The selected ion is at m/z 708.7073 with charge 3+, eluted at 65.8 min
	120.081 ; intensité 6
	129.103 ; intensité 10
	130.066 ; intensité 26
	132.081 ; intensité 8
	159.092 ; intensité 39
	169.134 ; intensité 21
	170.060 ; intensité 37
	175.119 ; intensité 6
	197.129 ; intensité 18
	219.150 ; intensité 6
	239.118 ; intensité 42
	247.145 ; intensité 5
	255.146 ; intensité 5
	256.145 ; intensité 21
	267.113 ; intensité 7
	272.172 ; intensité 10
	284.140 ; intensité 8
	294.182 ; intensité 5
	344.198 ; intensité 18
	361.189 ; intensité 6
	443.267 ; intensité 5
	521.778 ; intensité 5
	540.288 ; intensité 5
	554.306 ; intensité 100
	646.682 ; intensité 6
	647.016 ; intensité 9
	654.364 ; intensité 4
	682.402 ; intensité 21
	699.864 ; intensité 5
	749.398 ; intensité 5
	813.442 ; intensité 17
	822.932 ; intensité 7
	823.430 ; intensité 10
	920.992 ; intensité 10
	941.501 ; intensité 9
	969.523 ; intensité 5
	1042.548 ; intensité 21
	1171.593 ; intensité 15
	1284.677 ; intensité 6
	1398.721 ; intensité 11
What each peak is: y1 +R at 175.119 | y2 +P at 272.172 | y5 +PNA at 554.306 | y6 +K at 682.402 | y7 +M at 813.442 | y8 +Q at 941.501 | y9 +T at 1042.548 | y9^2+ at 521.778 | y10 +E at 1171.593 | y11 +L at 1284.677 | y12 +N at 1398.721 | y12^2+ at 699.864 | y13^2+ +V at 749.398 | y14^2+ +F at 822.932 | y16^2+ +PV at 920.992 | y17^2+ +P at 969.523 | y17^3+ at 646.682 | b2 +WP at 284.140 | y2-NH3 at 255.146 | a2 at 256.145 | int(PV-CO) at 169.134 | int(PV) at 197.129 | int(VF-CO) at 219.150 | int(VF) at 247.145 | int(PPV) at 294.182 | int(PVF) at 344.198 | int(FVN) at 361.189 | int(PVFV) at 443.267 | int(PPVFVN) at 654.364 | imm(F) at 120.081 | imm(W) at 159.092 | y17^3+ M+1 at 647.016 | y14^2+ M+1 at 823.430
Proposed sequence: WPPVFVNLETQMKPNAPR (0.99)
Share of listed intensity explained: 77%
Bonds covered: 14 of 17
Source protein: Interleukin-27 receptor subunit alpha (IL27RA, Q6UWB1)
Order not shown by the fragments: P3-V4, P14-A16

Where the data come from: Source species: Homo sapiens. The technique used to fragment the peptides was HCD.